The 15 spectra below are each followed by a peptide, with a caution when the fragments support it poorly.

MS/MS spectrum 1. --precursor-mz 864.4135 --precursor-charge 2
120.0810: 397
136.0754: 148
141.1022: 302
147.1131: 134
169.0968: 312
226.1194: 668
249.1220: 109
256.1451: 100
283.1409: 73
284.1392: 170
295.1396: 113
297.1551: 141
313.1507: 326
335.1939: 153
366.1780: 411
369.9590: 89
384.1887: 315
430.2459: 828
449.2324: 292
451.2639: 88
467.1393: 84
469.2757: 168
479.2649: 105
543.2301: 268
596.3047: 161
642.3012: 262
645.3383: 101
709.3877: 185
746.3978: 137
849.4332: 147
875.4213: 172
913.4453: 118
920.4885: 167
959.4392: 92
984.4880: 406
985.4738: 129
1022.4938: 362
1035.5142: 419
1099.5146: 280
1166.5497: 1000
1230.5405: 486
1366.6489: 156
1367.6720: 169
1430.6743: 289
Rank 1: APQSIMDAGM(+15.99)LFNSTK picked at isotope +1 (secure, 99%)
Bonds covered: 12 of 15 | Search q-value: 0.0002 | Organism: Trichoplusia ni
Explained peaks:
m/z 1166.5497: y11-CH4SO
m/z 226.1194: internal PQ
m/z 1230.5405: y11
m/z 1035.5142: y10-CH4SO
m/z 366.1780: b4-H2O
m/z 984.4880: y9
m/z 120.0810: immonium F
m/z 313.1507: internal PQS
m/z 384.1887: b4
m/z 169.0968: b2
m/z 141.1022: a2
m/z 449.2324: y4
m/z 1430.6743: y13
m/z 1099.5146: y10
m/z 709.3877: y6
m/z 920.4885: y9-CH4SO
m/z 596.3047: y5
m/z 335.1939: y3
m/z 297.1551: b3
m/z 147.1131: y1
m/z 913.4453: y8
m/z 295.1396: internal PQS-H2O
m/z 479.2649: b5-H2O

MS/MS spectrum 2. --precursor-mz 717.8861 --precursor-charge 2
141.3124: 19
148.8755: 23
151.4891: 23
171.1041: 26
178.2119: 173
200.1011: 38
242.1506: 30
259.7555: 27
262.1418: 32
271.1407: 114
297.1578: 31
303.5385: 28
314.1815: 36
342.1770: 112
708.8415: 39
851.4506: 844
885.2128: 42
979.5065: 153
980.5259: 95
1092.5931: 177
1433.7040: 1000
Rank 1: AAAGALQPQAAAHTR picked at isotope +1 (probable, 90%)
Bonds covered: 4 of 14 | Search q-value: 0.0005 | Organism: Trichoplusia ni
Explained peaks:
m/z 851.4506: y8
m/z 1092.5931: y10
m/z 979.5065: y9
m/z 271.1407: b4
m/z 342.1770: b5
m/z 314.1815: a5
m/z 297.1578: internal PQA
m/z 242.1506: internal LQ

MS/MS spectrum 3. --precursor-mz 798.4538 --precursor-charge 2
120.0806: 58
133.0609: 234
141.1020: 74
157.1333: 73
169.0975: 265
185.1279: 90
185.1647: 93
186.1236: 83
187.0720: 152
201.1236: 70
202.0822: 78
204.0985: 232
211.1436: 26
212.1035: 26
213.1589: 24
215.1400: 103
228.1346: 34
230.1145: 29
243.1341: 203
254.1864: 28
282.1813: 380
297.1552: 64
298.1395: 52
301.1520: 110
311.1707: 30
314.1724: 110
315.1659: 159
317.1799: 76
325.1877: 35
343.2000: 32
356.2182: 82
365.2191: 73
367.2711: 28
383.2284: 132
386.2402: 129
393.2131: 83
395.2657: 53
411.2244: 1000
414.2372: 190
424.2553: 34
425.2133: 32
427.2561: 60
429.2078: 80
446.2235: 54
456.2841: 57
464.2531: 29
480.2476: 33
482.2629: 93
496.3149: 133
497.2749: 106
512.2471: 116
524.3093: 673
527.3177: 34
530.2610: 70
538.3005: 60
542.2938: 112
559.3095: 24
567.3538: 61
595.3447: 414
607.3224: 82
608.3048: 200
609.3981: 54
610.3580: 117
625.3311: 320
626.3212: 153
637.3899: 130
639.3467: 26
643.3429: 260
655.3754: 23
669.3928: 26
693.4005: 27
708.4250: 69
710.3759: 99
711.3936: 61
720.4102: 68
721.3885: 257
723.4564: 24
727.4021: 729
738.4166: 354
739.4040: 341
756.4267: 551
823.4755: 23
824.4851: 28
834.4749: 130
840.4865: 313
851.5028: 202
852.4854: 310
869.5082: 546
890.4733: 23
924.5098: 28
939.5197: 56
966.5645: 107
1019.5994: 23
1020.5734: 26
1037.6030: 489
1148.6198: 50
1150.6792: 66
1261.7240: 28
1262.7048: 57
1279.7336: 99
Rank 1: ISNVQTIIPALELAN (secure, 99%)
Bonds covered: 13 of 14 | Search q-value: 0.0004 | Cleavage: one end was not made by the enzyme
Explained peaks:
m/z 411.2244: internal PALE
m/z 727.4021: y7
m/z 524.3093: internal PALEL
m/z 756.4267: b7
m/z 869.5082: b8
m/z 1037.6030: b10
m/z 595.3447: internal PALELA
m/z 282.1813: internal IPA
m/z 738.4166: b7-H2O
m/z 739.4040: b7-NH3
m/z 625.3311: b6-H2O
m/z 840.4865: y8
m/z 852.4854: b8-NH3
m/z 169.0975: internal PA
m/z 643.3429: b6
m/z 133.0609: y1
m/z 204.0985: y2
m/z 243.1341: internal LE
m/z 851.5028: b8-H2O
m/z 414.2372: b4
m/z 315.1659: b3
m/z 626.3212: b6-NH3
m/z 187.0720: y2-NH3
m/z 386.2402: a4
m/z 542.2938: b5
m/z 314.1724: internal ALE
m/z 301.1520: internal SNV
m/z 966.5645: b9
m/z 215.1400: internal TI
m/z 710.3759: y7-NH3
m/z 1279.7336: b12
m/z 185.1279: internal AL
m/z 356.2182: internal LEL
m/z 429.2078: internal SNVQ
m/z 202.0822: internal SN
m/z 317.1799: y3
m/z 141.1020: internal PA-CO
m/z 157.1333: internal AL-CO
m/z 201.1236: b2
m/z 1150.6792: b11
m/z 297.1552: b3-H2O
m/z 427.2561: internal ALEL
m/z 456.2841: internal QTII
m/z 1262.7048: b12-NH3
m/z 446.2235: y4
m/z 395.2657: internal IIPA
m/z 298.1395: b3-NH3
m/z 325.1877: internal QTI-H2O
m/z 228.1346: internal VQ
m/z 343.2000: internal QTI
m/z 230.1145: internal QT
m/z 1261.7240: b12-H2O
m/z 1020.5734: b10-NH3
m/z 211.1436: internal IP
m/z 212.1035: internal QT-H2O
m/z 559.3095: y5
m/z 1019.5994: b10-H2O

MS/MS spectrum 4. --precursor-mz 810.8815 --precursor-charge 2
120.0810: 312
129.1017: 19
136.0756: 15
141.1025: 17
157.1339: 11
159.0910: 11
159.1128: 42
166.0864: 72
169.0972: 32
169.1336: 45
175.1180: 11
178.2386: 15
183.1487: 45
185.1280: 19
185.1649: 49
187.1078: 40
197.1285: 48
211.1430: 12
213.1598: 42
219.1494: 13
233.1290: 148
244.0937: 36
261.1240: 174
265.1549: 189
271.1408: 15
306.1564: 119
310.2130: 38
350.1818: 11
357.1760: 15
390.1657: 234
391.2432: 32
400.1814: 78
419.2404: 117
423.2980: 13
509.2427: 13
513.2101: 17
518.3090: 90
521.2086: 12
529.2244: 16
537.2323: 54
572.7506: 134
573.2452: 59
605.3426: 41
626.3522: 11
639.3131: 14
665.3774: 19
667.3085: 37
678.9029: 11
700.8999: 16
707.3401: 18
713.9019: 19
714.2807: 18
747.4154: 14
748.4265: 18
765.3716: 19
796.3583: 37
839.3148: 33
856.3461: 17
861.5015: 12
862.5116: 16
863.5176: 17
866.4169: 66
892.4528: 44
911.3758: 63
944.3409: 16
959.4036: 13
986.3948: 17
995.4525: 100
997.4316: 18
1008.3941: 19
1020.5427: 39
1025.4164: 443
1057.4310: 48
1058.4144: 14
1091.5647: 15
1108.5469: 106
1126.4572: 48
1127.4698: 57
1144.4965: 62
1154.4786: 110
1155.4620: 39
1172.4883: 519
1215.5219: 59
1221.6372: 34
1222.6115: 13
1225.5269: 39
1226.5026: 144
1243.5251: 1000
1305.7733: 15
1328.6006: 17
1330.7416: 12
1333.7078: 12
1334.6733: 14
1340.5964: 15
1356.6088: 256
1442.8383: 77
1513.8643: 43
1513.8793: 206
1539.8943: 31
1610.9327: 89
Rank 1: SVLDDHEDNFAIVF (secure, 99%)
Bonds covered: 8 of 13 | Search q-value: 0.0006 | Cleavage: one end was not made by the enzyme
Explained peaks:
m/z 1243.5251: b11
m/z 1172.4883: b10
m/z 1025.4164: b9
m/z 120.0810: immonium F
m/z 1356.6088: b12
m/z 265.1549: y2
m/z 1226.5026: b11-NH3
m/z 1154.4786: b10-H2O
m/z 166.0864: y1
m/z 911.3758: b8
m/z 1144.4965: a10
m/z 1215.5219: a11
m/z 185.1649: internal VL-CO
m/z 159.1128: a2
m/z 213.1598: internal VL
m/z 187.1078: b2
m/z 1155.4620: b10-NH3
m/z 667.3085: b6
m/z 169.0972: b2-H2O
m/z 185.1280: internal AI
m/z 1008.3941: b9-NH3
m/z 513.2101: b9(2+)
m/z 639.3131: a6
m/z 157.1339: internal AI-CO

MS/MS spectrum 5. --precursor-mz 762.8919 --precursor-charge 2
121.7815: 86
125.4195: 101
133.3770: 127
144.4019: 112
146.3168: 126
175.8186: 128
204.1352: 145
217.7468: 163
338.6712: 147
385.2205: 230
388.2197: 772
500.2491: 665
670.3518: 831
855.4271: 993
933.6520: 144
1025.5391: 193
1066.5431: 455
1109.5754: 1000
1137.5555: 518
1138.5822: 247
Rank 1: RLDN(+0.98)NIQPNAPSGK (probable, 90%)
Bonds covered: 6 of 13 | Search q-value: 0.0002 | Organism: Trichoplusia ni
Explained peaks:
m/z 1109.5754: a10
m/z 855.4271: b7
m/z 670.3518: y7
m/z 388.2197: y4
m/z 500.2491: b4
m/z 1137.5555: b10
m/z 1066.5431: b9
m/z 385.2205: b3
m/z 1025.5391: y10
m/z 204.1352: y2

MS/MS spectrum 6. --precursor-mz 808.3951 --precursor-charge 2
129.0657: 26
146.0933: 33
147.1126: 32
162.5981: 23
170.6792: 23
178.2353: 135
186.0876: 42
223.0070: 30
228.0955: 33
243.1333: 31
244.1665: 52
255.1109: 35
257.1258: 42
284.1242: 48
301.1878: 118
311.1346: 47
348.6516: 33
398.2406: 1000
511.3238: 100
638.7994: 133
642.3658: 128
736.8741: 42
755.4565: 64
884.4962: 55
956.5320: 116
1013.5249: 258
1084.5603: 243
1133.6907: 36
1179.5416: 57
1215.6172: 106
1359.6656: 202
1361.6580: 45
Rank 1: QGSMAQEEIMLPGPK (secure, 98%)
Bonds covered: 10 of 14 | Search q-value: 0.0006 | Organism: Trichoplusia ni | Cleavage: one end was not made by the enzyme
Explained peaks:
m/z 398.2406: y4
m/z 1013.5249: y9
m/z 642.3658: y6
m/z 301.1878: y3
m/z 511.3238: y5
m/z 755.4565: y7
m/z 884.4962: y8
m/z 244.1665: y2
m/z 186.0876: b2
m/z 255.1109: b3-H2O
m/z 147.1126: y1
m/z 243.1333: internal EI

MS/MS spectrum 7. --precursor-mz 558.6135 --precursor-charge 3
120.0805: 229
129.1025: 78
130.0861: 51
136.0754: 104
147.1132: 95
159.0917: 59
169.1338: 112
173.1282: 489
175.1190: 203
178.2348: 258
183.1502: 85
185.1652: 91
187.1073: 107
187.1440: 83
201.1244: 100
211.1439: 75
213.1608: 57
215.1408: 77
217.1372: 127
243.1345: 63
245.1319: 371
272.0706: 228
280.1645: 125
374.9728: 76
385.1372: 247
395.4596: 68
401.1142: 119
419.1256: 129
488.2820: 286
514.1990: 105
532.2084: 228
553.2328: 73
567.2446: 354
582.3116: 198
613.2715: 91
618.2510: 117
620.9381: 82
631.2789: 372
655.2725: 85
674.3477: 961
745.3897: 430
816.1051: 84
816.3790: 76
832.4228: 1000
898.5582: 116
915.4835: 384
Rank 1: EC(+57.02)ELVPLSAGELEAR picked at isotope +1 (secure, 99%)
Bonds covered: 8 of 14 | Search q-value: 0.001 | Organism: Trichoplusia ni
Explained peaks:
m/z 832.4228: y8
m/z 674.3477: y6
m/z 173.1282: internal LS-CO
m/z 745.3897: y7
m/z 631.2789: b5
m/z 488.2820: y4
m/z 532.2084: b4
m/z 272.0706: b2-H2O
m/z 175.1190: y1
m/z 419.1256: b3
m/z 401.1142: b3-H2O
m/z 514.1990: b4-H2O
m/z 201.1244: internal LS
m/z 185.1652: internal LV-CO
m/z 613.2715: b5-H2O
m/z 183.1502: internal PL-CO
m/z 215.1408: internal EL-CO
m/z 211.1439: internal PL
m/z 243.1345: internal EL
m/z 213.1608: internal LV

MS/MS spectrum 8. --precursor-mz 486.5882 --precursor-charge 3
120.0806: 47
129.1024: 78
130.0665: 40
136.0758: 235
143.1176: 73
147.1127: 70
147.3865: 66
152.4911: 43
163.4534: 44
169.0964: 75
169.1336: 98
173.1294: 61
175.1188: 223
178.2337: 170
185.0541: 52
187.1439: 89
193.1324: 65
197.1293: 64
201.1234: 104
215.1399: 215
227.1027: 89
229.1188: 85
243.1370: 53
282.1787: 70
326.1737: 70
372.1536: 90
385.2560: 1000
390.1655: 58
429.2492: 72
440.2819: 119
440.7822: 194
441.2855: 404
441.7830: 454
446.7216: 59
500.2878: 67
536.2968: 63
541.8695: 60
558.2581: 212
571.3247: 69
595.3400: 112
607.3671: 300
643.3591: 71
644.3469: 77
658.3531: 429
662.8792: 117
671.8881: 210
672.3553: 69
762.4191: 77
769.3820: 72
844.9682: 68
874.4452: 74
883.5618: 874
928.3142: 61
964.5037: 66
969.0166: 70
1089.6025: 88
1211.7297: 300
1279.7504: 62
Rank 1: YPEPALQSADPLR picked at isotope +1 (secure, 99%)
Bonds covered: 7 of 12 | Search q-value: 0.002 | Organism: Trichoplusia ni
Explained peaks:
m/z 385.2560: y3
m/z 658.3531: y6
m/z 136.0758: immonium Y
m/z 175.1188: y1
m/z 558.2581: b5
m/z 372.1536: b3-H2O
m/z 769.3820: y7-NH3
m/z 326.1737: internal DPL
m/z 571.3247: y5
m/z 500.2878: y4
m/z 193.1324: y3(2+)
m/z 390.1655: b3

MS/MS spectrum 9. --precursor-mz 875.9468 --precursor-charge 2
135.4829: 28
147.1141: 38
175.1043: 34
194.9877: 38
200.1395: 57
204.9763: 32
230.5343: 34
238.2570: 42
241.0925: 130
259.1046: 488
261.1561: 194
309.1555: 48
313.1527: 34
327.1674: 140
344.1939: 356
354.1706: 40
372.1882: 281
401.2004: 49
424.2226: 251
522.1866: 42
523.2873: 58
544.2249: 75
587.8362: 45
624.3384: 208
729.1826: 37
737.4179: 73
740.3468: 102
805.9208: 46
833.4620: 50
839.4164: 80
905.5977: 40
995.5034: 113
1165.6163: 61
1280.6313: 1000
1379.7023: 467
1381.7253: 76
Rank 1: GSNIVN(+0.98)GLEEITVYNK (probable, 90%)
Bonds covered: 11 of 15 | Organism: Trichoplusia ni
Explained peaks:
m/z 1280.6313: y11
m/z 259.1046: b3
m/z 1379.7023: y12
m/z 344.1939: a4
m/z 372.1882: b4
m/z 424.2226: y3
m/z 624.3384: y5
m/z 261.1561: y2
m/z 241.0925: b3-H2O
m/z 995.5034: y8
m/z 737.4179: y6
m/z 1165.6163: y10
m/z 523.2873: y4
m/z 354.1706: b4-H2O
m/z 147.1141: y1

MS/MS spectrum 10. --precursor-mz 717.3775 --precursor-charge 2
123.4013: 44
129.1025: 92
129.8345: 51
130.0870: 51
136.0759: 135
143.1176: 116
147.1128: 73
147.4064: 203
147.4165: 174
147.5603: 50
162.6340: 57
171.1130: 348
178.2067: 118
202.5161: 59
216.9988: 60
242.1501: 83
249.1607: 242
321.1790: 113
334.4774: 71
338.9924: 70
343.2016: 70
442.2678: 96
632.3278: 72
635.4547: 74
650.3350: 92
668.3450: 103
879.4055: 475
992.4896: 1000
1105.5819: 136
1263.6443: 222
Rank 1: unidentified

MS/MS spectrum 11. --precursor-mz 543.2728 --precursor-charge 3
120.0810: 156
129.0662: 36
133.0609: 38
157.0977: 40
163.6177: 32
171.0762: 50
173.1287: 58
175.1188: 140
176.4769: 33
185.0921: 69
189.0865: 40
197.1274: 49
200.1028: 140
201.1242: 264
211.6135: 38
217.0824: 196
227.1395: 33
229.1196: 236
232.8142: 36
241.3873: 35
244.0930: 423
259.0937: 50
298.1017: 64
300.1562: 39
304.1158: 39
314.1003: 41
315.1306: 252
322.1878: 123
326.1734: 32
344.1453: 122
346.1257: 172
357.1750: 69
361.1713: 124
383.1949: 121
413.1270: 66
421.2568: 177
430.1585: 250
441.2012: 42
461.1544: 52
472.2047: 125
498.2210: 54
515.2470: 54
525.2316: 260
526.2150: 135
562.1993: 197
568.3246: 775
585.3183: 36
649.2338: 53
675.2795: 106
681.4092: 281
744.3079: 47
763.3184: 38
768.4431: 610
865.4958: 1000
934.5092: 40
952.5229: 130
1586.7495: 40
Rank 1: TDSEEISPSLFVFR picked at isotope +1 (secure, 99%)
Bonds covered: 11 of 13 | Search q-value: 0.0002 | Organism: Trichoplusia ni
Explained peaks:
m/z 865.4958: y7
m/z 568.3246: y4
m/z 768.4431: y6
m/z 681.4092: y5
m/z 201.1242: internal IS
m/z 562.1993: b5
m/z 217.0824: b2
m/z 421.2568: y3
m/z 346.1257: internal SEE
m/z 120.0810: immonium F
m/z 175.1188: y1
m/z 952.5229: y8
m/z 322.1878: y2
m/z 675.2795: b6
m/z 185.0921: internal SP
m/z 173.1287: internal IS-CO
m/z 461.1544: internal DSEE
m/z 259.0937: internal EE
m/z 744.3079: b7-H2O
m/z 934.5092: y8-H2O
m/z 189.0865: a2
m/z 157.0977: internal SP-CO
m/z 304.1158: b3

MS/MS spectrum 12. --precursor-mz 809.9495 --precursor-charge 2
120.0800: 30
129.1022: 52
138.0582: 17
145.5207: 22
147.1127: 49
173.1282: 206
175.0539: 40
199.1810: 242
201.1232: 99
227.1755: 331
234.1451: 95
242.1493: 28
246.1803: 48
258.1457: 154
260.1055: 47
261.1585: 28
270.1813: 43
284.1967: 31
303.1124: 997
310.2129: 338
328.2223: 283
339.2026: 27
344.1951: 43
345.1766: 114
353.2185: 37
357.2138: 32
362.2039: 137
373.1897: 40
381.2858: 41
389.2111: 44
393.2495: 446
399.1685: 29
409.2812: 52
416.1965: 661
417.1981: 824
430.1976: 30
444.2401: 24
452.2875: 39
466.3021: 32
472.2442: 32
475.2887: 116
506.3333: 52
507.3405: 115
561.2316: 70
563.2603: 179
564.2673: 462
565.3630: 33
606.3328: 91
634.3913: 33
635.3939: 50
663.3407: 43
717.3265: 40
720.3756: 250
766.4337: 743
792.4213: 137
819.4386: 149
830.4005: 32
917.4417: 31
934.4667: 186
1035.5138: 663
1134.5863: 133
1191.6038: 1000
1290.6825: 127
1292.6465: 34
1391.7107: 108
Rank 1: LLTVGVTDVNMIQSK picked at isotope +1 (secure, 99%)
Bonds covered: 13 of 14 | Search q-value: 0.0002 | Organism: Trichoplusia ni
Explained peaks:
m/z 1191.6038: y11
m/z 1035.5138: y9
m/z 310.2129: b3-H2O
m/z 227.1755: b2
m/z 328.2223: b3
m/z 720.3756: y6
m/z 199.1810: a2
m/z 173.1282: internal TV-CO
m/z 934.4667: y8
m/z 258.1457: internal TVG
m/z 819.4386: y7
m/z 362.2039: y3
m/z 1134.5863: y10
m/z 1290.6825: y12
m/z 475.2887: y4
m/z 345.1766: y3-NH3
m/z 1391.7107: y13
m/z 201.1232: internal TV
m/z 234.1451: y2
m/z 606.3328: y5
m/z 409.2812: b4-H2O
m/z 129.1022: y1-H2O
m/z 147.1127: y1
m/z 344.1951: y3-H2O
m/z 373.1897: internal MIQ
m/z 357.2138: internal TVGV
m/z 466.3021: b5-H2O
m/z 917.4417: y8-NH3
m/z 242.1493: internal IQ

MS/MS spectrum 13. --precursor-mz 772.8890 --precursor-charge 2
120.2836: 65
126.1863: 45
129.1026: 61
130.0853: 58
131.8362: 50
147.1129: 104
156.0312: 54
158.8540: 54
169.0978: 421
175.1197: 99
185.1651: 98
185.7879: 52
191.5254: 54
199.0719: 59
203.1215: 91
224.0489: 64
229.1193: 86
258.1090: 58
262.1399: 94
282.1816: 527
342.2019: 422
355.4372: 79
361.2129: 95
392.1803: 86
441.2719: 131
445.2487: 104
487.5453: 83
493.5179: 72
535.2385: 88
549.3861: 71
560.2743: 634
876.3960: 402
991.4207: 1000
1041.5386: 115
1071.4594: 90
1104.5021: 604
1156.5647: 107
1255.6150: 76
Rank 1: LDIVIN(+0.98)NAGVMNDR (secure, 98%)
Bonds covered: 8 of 13 | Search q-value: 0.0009
Explained peaks:
m/z 991.4207: y9
m/z 1104.5021: y10
m/z 342.2019: b3
m/z 876.3960: y8
m/z 441.2719: b4
m/z 175.1197: y1
m/z 535.2385: y4
m/z 229.1193: b2
m/z 1255.6150: b12

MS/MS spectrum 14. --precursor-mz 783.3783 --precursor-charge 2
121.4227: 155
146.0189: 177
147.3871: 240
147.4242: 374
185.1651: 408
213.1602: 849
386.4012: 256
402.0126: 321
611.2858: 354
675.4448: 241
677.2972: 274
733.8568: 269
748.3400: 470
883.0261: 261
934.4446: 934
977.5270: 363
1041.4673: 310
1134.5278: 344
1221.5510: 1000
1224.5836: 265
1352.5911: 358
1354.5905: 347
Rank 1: VLMSEASVHSDFSR picked at isotope +1 (probable, 90%)
Bonds covered: 6 of 13 | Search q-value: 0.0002
Explained peaks:
m/z 1221.5510: y11
m/z 934.4446: y8
m/z 213.1602: b2
m/z 748.3400: y6
m/z 185.1651: a2
m/z 1352.5911: y12
m/z 611.2858: y5
m/z 1134.5278: y10

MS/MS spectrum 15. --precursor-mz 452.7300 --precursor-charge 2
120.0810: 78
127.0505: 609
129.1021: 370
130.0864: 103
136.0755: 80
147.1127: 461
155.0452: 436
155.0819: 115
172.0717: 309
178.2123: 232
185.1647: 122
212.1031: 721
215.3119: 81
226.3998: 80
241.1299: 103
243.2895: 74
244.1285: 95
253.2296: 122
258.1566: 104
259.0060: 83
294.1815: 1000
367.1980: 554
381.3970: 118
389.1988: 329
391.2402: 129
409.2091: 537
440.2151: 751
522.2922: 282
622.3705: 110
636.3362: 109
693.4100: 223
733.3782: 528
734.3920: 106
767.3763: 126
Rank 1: GNPNIN(+0.98)FK (secure, 99%)
Bonds covered: 6 of 7 | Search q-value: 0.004 | Organism: Trichoplusia ni
Explained peaks:
m/z 294.1815: y2
m/z 440.2151: internal PNIN(+0.98)
m/z 212.1031: internal NP
m/z 367.1980: y6(2+)
m/z 409.2091: y3
m/z 147.1127: y1
m/z 155.0452: b2-NH3
m/z 129.1021: y1-H2O
m/z 172.0717: b2
m/z 522.2922: y4
m/z 636.3362: y5
m/z 130.0864: y1-NH3
m/z 241.1299: a3
m/z 120.0810: immonium F

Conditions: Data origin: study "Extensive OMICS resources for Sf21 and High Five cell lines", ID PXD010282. Species listed for the study: Spodoptera frugiperda and Trichoplusia ni. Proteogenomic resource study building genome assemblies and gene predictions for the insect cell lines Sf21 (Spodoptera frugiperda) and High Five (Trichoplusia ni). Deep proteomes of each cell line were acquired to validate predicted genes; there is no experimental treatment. Digestion protease: trypsin. Where isotope peaks gave a fragment's charge, it was converted to its singly charged m/z.